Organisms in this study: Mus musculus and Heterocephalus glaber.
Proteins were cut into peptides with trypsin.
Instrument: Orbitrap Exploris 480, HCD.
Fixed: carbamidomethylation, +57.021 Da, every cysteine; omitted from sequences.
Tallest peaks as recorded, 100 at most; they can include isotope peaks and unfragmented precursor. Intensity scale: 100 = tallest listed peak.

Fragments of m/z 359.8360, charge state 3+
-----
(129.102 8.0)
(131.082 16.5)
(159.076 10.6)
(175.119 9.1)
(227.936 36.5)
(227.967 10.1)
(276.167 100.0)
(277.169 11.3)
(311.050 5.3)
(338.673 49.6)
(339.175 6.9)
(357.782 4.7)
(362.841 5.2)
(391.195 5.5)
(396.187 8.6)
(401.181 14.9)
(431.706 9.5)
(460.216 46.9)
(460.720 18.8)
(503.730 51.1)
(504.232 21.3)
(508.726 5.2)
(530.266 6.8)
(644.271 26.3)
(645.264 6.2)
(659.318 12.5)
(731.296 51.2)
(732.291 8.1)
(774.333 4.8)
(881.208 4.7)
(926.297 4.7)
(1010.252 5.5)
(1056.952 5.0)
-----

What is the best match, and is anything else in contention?
* ASGADERDTR (0.99)

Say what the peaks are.
- 175.119: y1
- 276.167: y2
- 391.195: y3
- 338.673: y5^2
- 396.187: y6^2
- 431.706: y7^2
- 460.216: y8^2
- 503.730: y9^2
- 159.076: b2
- 530.266: y4-17
- 659.318: y5-17
- 774.333: y6-17
- 131.082: a2
- 401.181: int DER
- 277.169: y2 13C
- 339.175: y5^2 13C
- 460.720: y8^2 13C
- 504.232: y9^2 13C

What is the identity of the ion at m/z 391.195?
The peak at m/z 391.195 is assigned to y3, which represents the last 3 residues (DTR), charge 1+.

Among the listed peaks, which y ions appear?
y1, y2, y3, y5, y6, y7, y8 and y9.